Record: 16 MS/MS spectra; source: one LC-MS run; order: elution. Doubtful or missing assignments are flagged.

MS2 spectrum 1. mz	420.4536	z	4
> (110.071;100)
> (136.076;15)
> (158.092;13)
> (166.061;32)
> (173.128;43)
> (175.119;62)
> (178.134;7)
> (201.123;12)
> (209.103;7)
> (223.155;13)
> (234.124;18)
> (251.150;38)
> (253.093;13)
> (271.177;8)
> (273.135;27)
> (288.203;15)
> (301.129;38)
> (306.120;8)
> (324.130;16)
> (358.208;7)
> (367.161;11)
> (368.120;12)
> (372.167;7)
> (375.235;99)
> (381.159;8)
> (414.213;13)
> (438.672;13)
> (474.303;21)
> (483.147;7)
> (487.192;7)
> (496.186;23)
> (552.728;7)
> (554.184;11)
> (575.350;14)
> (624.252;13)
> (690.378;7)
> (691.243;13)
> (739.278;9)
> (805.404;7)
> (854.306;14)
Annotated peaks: 175.119 (y1), 288.203 (y2), 375.235 (y3), 474.303 (y4), 575.350 (y5), 690.378 (y6), 805.404 (y7), 251.150 (b2), 414.213 (b3), 552.728 (b9^2+), 158.092 (y1-NH3), 271.177 (y2-NH3), 358.208 (y3-NH3), 223.155 (a2), 173.128 (internal TV-CO), 201.123 (internal TV), 209.103 (internal HA), 253.093 (internal DH), 273.135 (internal HY-CO), 301.129 (internal HY), 324.130 (internal HAD), 368.120 (internal DHD), 372.167 (internal YHA), 483.147 (internal DHDD), 487.192 (internal YHAD), 110.071 (immonium H), 136.076 (immonium Y)
Candidates, best first:
1) IHYHADHDDTVSIR (confidence 99%)

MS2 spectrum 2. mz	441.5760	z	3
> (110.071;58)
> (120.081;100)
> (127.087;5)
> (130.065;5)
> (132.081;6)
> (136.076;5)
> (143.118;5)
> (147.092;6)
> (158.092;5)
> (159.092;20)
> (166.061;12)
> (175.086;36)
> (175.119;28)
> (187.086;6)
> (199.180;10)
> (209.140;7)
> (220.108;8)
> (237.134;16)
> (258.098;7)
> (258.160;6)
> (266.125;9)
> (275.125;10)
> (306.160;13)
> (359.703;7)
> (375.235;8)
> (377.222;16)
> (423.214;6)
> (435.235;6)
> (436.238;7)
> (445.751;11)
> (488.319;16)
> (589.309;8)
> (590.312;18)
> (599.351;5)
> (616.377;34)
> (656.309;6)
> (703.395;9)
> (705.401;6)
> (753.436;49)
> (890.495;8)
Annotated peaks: 175.119 (y1), 375.235 (y3), 488.319 (y4), 616.377 (y5), 753.436 (y6), 377.222 (y6^2+), 890.495 (y7), 445.751 (y7^2+), 158.092 (y1-NH3), 599.351 (y5-NH3), 306.160 (a2), 209.140 (internal VH-CO), 237.134 (internal VH), 266.125 (internal HQ), 275.125 (internal HH), 423.214 (internal WVH), 110.071 (immonium H), 120.081 (immonium F), 159.092 (immonium W)
Candidates, best first:
1) FWVHHQLTVR (confidence 99%)

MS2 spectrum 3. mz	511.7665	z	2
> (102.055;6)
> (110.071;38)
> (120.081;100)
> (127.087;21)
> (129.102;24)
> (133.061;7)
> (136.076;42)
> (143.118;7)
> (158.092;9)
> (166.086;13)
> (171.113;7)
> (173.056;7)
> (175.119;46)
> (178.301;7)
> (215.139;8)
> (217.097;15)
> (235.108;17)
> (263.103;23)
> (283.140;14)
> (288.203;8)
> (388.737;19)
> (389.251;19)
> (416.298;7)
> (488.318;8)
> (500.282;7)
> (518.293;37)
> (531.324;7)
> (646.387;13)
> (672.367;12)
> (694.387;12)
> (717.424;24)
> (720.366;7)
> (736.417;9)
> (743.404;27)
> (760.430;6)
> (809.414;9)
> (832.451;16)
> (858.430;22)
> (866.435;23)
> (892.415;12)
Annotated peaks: none
Candidates, best first: unknown

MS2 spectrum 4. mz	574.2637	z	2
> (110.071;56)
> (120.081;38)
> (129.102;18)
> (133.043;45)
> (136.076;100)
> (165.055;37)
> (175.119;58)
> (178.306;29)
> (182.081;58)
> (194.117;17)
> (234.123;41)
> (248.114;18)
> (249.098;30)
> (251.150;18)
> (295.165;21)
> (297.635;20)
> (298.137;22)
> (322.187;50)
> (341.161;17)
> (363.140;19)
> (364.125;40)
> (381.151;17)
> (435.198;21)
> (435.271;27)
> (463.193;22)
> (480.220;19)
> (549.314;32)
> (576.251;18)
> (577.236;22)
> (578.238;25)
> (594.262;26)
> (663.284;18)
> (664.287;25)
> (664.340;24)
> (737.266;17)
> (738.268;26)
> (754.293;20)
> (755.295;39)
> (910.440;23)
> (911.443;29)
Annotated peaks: 182.081 (y1), 295.165 (y2), 381.151 (b3), 480.220 (b4), 594.262 (b5), 297.635 (b5^2+), 754.293 (b6), 248.114 (b2-H2O), 249.098 (b2-NH3), 363.140 (b3-H2O), 364.125 (b3-NH3), 463.193 (b4-NH3), 576.251 (b5-H2O), 577.236 (b5-NH3), 737.266 (b6-NH3), 110.071 (immonium H), 133.043 (immonium C(cam)), 136.076 (immonium Y)
Candidates, best first:
1) QHDVNC(cam)VLY (confidence 99%)

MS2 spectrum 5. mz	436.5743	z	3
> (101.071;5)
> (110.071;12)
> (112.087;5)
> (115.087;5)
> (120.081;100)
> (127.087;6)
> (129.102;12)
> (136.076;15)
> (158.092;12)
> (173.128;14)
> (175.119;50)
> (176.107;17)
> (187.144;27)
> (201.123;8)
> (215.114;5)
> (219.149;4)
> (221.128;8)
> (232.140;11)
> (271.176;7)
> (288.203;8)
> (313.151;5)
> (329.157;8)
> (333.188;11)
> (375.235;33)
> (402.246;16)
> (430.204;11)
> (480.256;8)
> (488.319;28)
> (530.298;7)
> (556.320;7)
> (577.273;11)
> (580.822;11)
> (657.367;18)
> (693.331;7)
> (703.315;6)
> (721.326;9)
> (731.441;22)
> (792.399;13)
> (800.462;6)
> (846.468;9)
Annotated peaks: 175.119 (y1), 288.203 (y2), 375.235 (y3), 488.319 (y4), 731.441 (y7), 846.468 (y8), 530.298 (y10^2+), 580.822 (y11^2+), 577.273 (b5), 721.326 (b7), 158.092 (y1-NH3), 271.176 (y2-NH3), 703.315 (b7-H2O), 221.128 (a2), 693.331 (a7), 173.128 (internal IS-CO), 201.123 (internal IS), 329.157 (internal GRD), 430.204 (internal TGRD), 112.087 (immonium R-NH3), 120.081 (immonium F)
Candidates, best first:
1) FTGRDGSVISIR (confidence 99%)

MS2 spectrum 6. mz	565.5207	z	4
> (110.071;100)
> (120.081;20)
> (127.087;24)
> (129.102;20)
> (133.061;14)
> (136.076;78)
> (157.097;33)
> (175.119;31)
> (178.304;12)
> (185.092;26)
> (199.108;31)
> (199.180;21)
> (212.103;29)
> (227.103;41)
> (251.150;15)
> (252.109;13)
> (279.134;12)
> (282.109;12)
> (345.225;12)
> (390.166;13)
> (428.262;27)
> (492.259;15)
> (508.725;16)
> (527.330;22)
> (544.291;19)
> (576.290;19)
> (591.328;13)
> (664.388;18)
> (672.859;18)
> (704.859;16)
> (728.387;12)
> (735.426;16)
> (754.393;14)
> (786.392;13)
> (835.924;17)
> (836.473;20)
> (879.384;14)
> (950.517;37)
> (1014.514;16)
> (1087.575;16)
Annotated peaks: 175.119 (y1), 345.225 (y3), 492.259 (y4), 591.328 (y5), 728.387 (y6), 1014.514 (y9), 576.290 (y10^2+), 704.859 (y13^2+), 786.392 (y14^2+), 185.092 (b2), 428.262 (y4-CH4SO), 527.330 (y5-CH4SO), 664.388 (y6-CH4SO), 735.426 (y7-CH4SO), 836.473 (y8-CH4SO), 950.517 (y9-CH4SO), 1087.575 (y10-CH4SO), 544.291 (y10-CH4SO^2+), 672.859 (y13-CH4SO^2+), 754.393 (y14-CH4SO^2+), 282.109 (b3-NH3), 157.097 (a2), 199.108 (internal PE-CO), 212.103 (internal PN), 227.103 (internal PE), 251.150 (internal LH), 252.109 (internal HN), 390.166 (internal PEY), 110.071 (immonium H), 136.076 (immonium Y)
Candidates, best first:
1) SPNPEYYGSLHNTAHVM(ox)LGR (confidence 99%)

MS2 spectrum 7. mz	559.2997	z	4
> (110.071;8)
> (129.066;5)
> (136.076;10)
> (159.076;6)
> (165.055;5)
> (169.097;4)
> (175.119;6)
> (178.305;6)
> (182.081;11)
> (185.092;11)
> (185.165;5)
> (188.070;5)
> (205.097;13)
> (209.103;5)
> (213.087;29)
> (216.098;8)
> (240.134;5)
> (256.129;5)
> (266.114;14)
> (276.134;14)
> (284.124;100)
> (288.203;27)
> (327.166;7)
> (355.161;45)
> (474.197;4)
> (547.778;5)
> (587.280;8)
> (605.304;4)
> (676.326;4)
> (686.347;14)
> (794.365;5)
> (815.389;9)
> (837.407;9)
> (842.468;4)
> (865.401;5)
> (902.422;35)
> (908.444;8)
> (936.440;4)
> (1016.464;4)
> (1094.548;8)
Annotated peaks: none
Candidates, best first: unidentified

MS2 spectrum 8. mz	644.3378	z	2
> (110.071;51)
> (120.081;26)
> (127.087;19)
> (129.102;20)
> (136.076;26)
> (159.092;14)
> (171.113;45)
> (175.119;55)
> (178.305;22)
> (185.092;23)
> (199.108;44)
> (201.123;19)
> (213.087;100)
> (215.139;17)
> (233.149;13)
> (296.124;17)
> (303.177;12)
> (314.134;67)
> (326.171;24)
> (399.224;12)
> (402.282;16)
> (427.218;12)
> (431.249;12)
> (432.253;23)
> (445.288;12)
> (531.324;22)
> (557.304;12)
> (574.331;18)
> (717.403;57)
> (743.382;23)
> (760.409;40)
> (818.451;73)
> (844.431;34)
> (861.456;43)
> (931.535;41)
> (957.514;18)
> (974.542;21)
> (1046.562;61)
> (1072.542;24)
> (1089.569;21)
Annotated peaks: 175.119 (y1), 445.288 (y3), 574.331 (y4), 760.409 (y5), 861.456 (y6), 974.542 (y7), 1089.569 (y8), 199.108 (b2), 314.134 (b3), 427.218 (b4), 557.304 (y4-NH3), 743.382 (y5-NH3), 844.431 (y6-NH3), 957.514 (y7-NH3), 1072.542 (y8-NH3), 296.124 (b3-H2O), 171.113 (a2), 399.224 (a4), 185.092 (internal PD-CO), 213.087 (internal PD), 215.139 (internal LT), 326.171 (internal PDL), 159.092 (immonium W)
Candidates, best first:
1) TPDLTWEK(carb)VR (confidence 85%)

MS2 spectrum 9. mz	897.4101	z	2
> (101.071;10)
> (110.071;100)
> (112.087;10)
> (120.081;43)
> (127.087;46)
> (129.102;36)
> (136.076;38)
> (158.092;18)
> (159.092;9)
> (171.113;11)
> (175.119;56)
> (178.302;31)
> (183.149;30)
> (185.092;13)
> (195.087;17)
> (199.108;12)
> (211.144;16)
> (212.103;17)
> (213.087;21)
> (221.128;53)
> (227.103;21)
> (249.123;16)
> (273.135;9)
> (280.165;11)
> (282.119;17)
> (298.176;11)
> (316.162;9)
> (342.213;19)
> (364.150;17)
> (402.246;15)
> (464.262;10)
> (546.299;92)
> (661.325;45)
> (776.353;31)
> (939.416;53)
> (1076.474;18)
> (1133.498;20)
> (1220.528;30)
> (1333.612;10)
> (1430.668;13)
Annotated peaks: 175.119 (y1), 546.299 (y6), 776.353 (y8), 939.416 (y9), 1076.474 (y10), 1220.528 (y12), 1333.612 (y13), 1430.668 (y14), 249.123 (b2), 364.150 (b3), 661.325 (b6), 1133.498 (b10), 158.092 (y1-NH3), 316.162 (y3-NH3), 221.128 (a2), 183.149 (internal PL-CO), 185.092 (internal DP-CO), 195.087 (internal GH), 211.144 (internal PL), 213.087 (internal DP), 280.165 (internal PLS-H2O), 282.119 (internal SGH), 298.176 (internal PLS), 110.071 (immonium H), 112.087 (immonium R-NH3), 120.081 (immonium F), 136.076 (immonium Y)
Candidates, best first:
1) TFDPLSGHYDDGGVSAR (confidence 99%)

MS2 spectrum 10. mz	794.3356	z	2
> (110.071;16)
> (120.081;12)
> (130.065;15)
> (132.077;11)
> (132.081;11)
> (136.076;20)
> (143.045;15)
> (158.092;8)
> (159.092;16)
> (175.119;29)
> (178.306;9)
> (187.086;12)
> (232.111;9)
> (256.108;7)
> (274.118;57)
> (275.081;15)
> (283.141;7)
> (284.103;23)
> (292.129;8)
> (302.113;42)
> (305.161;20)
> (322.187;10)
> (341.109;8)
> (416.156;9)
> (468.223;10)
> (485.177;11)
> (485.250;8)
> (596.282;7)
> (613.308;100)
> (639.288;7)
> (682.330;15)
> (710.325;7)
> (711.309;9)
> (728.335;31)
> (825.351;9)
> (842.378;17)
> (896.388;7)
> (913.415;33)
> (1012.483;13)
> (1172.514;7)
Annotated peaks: 175.119 (y1), 322.187 (y2), 485.250 (y3), 613.308 (y5), 728.335 (y6), 842.378 (y7), 913.415 (y8), 1012.483 (y9), 1172.514 (y10), 302.113 (b2), 416.156 (b3), 158.092 (y1-NH3), 305.161 (y2-NH3), 468.223 (y3-NH3), 596.282 (y5-NH3), 711.309 (y6-NH3), 825.351 (y7-NH3), 896.388 (y8-NH3), 284.103 (b2-H2O), 274.118 (a2), 275.081 (internal NC(cam)), 292.129 (internal GAY), 120.081 (immonium F), 136.076 (immonium Y), 159.092 (immonium W)
Candidates, best first:
1) DWNC(cam)VANN(deam)GAYFR (confidence 99%)

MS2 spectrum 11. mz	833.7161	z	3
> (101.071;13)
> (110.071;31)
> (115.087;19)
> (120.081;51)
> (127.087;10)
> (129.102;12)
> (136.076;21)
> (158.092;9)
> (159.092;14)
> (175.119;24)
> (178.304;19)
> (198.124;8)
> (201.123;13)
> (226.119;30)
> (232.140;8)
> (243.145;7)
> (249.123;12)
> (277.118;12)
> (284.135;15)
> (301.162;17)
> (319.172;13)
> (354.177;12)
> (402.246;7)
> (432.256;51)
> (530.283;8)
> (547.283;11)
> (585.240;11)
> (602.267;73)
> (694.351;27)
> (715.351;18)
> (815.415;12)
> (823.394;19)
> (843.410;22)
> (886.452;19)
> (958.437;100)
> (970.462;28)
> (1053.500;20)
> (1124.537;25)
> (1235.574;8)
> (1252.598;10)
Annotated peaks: 175.119 (y1), 232.140 (y2), 319.172 (y3), 432.256 (y4), 547.283 (y5), 694.351 (y6), 823.394 (y7), 970.462 (y8), 301.162 (b3), 602.267 (b5), 715.351 (b6), 843.410 (b7), 958.437 (b8), 158.092 (y1-NH3), 1053.500 (y9-CH4SO), 1124.537 (y10-CH4SO), 1252.598 (y11-CH4SO), 284.135 (b3-NH3), 585.240 (b5-NH3), 815.415 (a7), 198.124 (internal PQ-CO), 201.123 (internal LS), 226.119 (internal PQ), 249.123 (internal FE-CO), 277.118 (internal FE), 354.177 (internal PQQ), 101.071 (immonium Q), 120.081 (immonium F), 159.092 (immonium W)
Candidates, best first:
1) SGRWDIQDPQQAM(ox)FEFDLSGR (confidence 99%)

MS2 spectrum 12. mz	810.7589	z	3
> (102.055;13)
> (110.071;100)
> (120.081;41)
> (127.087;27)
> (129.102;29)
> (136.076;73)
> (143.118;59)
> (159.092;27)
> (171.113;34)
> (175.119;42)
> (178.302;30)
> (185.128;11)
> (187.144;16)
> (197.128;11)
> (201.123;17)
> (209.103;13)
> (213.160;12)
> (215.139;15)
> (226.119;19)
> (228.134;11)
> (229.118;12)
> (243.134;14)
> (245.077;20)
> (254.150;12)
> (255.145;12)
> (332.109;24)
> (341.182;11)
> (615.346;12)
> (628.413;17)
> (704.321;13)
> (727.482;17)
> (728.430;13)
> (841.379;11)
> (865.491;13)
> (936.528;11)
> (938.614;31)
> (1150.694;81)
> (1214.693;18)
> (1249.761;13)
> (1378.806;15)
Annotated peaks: 175.119 (y1), 628.413 (y6), 727.482 (y7), 1214.693 (y11), 171.113 (b2), 228.134 (b3), 938.614 (y9-CH4SO), 1150.694 (y11-CH4SO), 1249.761 (y12-CH4SO), 1378.806 (y13-CH4SO), 143.118 (a2), 332.109 (internal ESD), 341.182 (internal PDK), 102.055 (immonium E)
Candidates, best first:
1) GLGSVESDEIEVPDKM(ox)VGLIIGR via the M+1 peak (confidence 85%)

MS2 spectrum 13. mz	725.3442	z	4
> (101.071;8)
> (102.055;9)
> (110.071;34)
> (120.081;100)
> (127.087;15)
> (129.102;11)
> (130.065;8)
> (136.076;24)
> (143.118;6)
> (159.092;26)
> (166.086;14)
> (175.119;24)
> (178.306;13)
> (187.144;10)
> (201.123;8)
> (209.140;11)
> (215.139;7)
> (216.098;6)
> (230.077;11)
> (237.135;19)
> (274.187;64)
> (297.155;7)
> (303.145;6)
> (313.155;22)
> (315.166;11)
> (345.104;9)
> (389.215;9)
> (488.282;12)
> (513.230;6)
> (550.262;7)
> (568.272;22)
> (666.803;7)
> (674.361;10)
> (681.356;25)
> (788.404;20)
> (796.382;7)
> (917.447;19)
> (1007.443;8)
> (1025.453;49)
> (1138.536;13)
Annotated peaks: 175.119 (y1), 274.187 (y2), 389.215 (y3), 488.282 (y4), 674.361 (y5), 788.404 (y6), 917.447 (y7), 230.077 (b3), 666.803 (b13-H2O^2+), 187.144 (internal LT-CO), 209.140 (internal HV-CO), 215.139 (internal LT), 237.135 (internal HV), 101.071 (immonium Q), 102.055 (immonium E), 110.071 (immonium H), 120.081 (immonium F), 159.092 (immonium W)
Candidates, best first:
1) GN(deam)GLTLM(ox)HVHDGTFQENIENWVDVR (confidence 85%)

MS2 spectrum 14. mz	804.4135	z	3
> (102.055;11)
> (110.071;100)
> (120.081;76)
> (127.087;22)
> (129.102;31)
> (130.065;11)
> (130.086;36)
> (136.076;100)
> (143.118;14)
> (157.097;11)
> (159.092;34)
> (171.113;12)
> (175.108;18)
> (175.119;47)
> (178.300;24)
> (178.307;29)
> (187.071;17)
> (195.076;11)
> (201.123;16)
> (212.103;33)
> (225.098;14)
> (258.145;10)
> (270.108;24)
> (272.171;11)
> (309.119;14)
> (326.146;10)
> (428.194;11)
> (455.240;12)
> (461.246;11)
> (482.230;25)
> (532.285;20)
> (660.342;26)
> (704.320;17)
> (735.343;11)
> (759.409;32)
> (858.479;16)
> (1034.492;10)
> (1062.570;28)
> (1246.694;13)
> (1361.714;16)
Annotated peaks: 175.119 (y1), 461.246 (y4), 532.285 (y5), 660.342 (y6), 759.409 (y7), 858.479 (y8), 1062.570 (y10), 1246.694 (y12), 1361.714 (y13), 175.108 (a2), 143.118 (internal GI-CO), 171.113 (internal GI), 187.071 (internal DA), 201.123 (internal IS), 225.098 (internal SH), 258.145 (internal GIS), 270.108 (internal PGD), 110.071 (immonium H), 120.081 (immonium F)
Candidates, best first:
1) TTPGDAGISHIDAIGFVVQASQAR (confidence 90%)

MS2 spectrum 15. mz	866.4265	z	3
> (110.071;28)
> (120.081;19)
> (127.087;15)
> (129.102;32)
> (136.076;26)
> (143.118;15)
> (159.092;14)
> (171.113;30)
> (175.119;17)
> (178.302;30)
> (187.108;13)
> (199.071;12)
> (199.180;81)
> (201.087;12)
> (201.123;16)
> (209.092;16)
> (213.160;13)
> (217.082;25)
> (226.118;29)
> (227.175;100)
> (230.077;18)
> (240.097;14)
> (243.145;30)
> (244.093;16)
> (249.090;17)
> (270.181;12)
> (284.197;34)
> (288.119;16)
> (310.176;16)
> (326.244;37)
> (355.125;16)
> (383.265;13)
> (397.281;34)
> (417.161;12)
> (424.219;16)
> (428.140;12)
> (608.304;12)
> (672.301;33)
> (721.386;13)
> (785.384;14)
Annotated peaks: 310.176 (y2), 424.219 (y3), 672.301 (y5), 785.384 (y6), 227.175 (b2), 326.244 (b3), 397.281 (b4), 608.304 (y5-CH4SO), 721.386 (y6-CH4SO), 199.180 (a2), 270.181 (internal VAV), 284.197 (internal LVA), 288.119 (internal TDA), 383.265 (internal LVAV), 417.161 (internal TDAE), 136.076 (immonium Y)
Candidates, best first:
1) LLVAVTDAEQDVNDESIITM(ox)NKY (confidence 90%)

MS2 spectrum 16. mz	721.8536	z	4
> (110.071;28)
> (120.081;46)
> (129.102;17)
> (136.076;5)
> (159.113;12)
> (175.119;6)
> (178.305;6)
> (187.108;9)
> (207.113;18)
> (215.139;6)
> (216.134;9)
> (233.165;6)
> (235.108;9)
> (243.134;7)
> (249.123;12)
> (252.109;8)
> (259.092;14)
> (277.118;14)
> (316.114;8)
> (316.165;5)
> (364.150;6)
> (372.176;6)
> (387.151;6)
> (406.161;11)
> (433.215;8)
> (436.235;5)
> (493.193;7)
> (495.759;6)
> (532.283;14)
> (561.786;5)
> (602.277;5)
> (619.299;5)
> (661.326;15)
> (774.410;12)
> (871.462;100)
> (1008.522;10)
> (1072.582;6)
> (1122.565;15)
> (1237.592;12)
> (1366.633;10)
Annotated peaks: 175.119 (y1), 433.215 (y4), 532.283 (y5), 661.326 (y6), 774.410 (y7), 871.462 (y8), 436.235 (y8^2+), 1008.522 (y9), 1122.565 (y10), 561.786 (y10^2+), 1237.592 (y11), 619.299 (y11^2+), 1366.633 (y12), 187.108 (b2), 495.759 (y9-H2O^2+), 316.165 (b3-H2O), 159.113 (a2), 207.113 (internal SF-CO), 215.139 (internal EL-CO), 216.134 (internal SK), 235.108 (internal SF), 243.134 (internal EL), 249.123 (internal FE-CO), 252.109 (internal NH), 259.092 (internal EE), 277.118 (internal FE), 316.114 (internal ADE), 364.150 (internal SFE), 372.176 (internal EEL), 387.151 (internal ADEA), 406.161 (internal FEE), 493.193 (internal SFEE), 110.071 (immonium H), 120.081 (immonium F)
Candidates, best first:
1) VSFEELISKADEAVEN(deam)NHPLEVNSGR (confidence 85%)

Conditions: Source organism: Scylla paramamosain. Enzyme used for proteolysis: trypsin. Mass spectrometer Orbitrap Fusion Lumos, fragmentation HCD.